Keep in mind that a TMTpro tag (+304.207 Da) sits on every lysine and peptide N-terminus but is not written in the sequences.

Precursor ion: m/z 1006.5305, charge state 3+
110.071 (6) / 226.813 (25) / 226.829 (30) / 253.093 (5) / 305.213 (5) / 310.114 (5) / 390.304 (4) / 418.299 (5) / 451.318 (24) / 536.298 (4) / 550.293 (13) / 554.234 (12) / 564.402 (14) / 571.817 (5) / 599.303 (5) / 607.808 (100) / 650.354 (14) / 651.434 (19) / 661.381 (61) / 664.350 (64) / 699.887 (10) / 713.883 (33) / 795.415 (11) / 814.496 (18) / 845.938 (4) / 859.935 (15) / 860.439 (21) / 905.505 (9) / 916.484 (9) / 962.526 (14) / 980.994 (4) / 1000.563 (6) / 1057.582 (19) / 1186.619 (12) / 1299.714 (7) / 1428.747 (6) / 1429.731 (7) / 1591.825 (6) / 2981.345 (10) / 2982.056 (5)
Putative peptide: LQDPFGHDLVYELEGGEYSLK
Estimated probability: 99%
Modified residues: only the fixed ones; Precursor error: +0.6 ppm; Cleavages seen: 17 of 20
Peak annotations: imm(H) (110.071), internal-HD (253.093), cleaved tag (305.213), internal-GHD (310.114), a1 (390.304), b1 (418.299), y1 (451.318), b7++ (550.293), internal-PFGHD (554.234), y2 (564.402), b8++ (607.808), y9++ (650.354), y3 (651.434), b3 (661.381), b9++ (664.350), b10++ (713.883), b11++ (795.415), y4 (814.496), y12++ (845.938), b12++ (859.935), b12++ M+1 (860.439), b5 (905.505), b13++ (916.484), b6 (962.526), b14++ (980.994), y6 (1000.563), y7 (1057.582), y8 (1186.619), y9 (1299.714), y10 (1428.747), y11 (1591.825)

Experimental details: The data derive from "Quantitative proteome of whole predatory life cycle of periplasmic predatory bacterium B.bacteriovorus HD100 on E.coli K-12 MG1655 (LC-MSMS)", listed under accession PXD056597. The sample comes from Bdellovibrio bacteriovorus HD100. Sample details: strain: HD100 and K-12 MG1655; material: cell pellet; genotype: wild type; medium: Ca/HEPES buffer. Cleavage enzyme: trypsin. Measurements were performed with Orbitrap Fusion Lumos as the instrument.